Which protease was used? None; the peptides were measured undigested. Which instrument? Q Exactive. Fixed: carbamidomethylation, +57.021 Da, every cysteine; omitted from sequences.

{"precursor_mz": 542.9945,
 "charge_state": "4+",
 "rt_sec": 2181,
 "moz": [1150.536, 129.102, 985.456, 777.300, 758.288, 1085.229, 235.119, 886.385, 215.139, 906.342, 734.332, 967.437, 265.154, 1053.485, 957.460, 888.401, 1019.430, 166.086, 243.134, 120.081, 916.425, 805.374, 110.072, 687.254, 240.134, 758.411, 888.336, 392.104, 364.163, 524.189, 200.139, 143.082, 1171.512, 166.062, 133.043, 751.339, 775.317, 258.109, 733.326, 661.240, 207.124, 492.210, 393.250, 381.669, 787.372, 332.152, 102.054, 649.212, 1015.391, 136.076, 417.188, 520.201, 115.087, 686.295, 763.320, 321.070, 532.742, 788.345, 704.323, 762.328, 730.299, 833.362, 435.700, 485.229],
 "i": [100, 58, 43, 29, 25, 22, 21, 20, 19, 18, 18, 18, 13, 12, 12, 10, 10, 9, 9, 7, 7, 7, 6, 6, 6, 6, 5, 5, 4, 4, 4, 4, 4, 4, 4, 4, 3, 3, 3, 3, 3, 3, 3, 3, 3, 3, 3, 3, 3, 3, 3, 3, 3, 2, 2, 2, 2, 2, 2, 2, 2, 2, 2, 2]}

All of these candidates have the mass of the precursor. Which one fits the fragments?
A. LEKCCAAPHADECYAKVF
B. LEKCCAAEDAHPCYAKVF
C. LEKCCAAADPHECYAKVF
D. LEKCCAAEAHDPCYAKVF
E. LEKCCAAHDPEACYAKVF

C, peptide LEKCCAAADPHECYAKVF. Ion matches (b and y): 11 for A, 10 for B, 13 for C, 10 for D and 10 for E.

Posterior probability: 99%
Fragment ions: y1 (166.086), y2 (265.154), y3 (393.250), y7 (916.425), y8 (1053.485), y9 (1150.536), y12(2+) (704.323), b2 (243.134), b6 (762.328), b6(2+) (381.669), b7 (833.362), b7(2+) (417.188), b9 (1019.430), b8-H2O (886.385), a2 (215.139), a6 (734.332), a7 (805.374), int AAD (258.109), int PHE (364.163), int CCA (392.104), int KCCA (520.201), int PHEC (524.189), int PHECY (687.254), imm E (102.054), imm H (110.072), imm F (120.081), imm C(cam) (133.043), imm Y (136.076)